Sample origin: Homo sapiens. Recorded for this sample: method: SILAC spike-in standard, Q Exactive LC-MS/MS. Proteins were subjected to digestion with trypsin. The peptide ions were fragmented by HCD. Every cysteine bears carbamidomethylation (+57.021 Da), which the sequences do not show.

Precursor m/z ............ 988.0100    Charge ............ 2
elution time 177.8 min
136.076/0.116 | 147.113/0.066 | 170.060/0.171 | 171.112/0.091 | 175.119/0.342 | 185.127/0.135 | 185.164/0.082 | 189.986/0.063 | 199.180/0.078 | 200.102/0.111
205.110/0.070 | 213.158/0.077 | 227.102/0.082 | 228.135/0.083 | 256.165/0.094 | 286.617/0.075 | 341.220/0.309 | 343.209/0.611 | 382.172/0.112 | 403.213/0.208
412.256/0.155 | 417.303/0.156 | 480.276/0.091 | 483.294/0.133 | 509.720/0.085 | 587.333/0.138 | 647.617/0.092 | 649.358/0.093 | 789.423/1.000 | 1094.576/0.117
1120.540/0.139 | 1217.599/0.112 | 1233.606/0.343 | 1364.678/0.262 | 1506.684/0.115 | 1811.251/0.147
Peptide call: LVQAAQMLQ(+0.98)SDPYSVPAR, more likely than not, 70%; or LVQAAQMLQSDPYSVPAR as its M+1 isotope, less likely, 20%
Measured neutral mass: 1974.005 Da
Annotation (top candidate): 136.076 [imm. Y] | 175.119 [y1] | 185.164 [a2] | 200.102 [internal-QA] | 213.158 [b2] | 228.135 [internal-VQ] | 341.220 [b3] | 343.209 [y3] | 412.256 [b4] | 483.294 [b5] | 789.423 [y7] | 1120.540 [y10] | 1233.606 [y11] | 1364.678 [y12]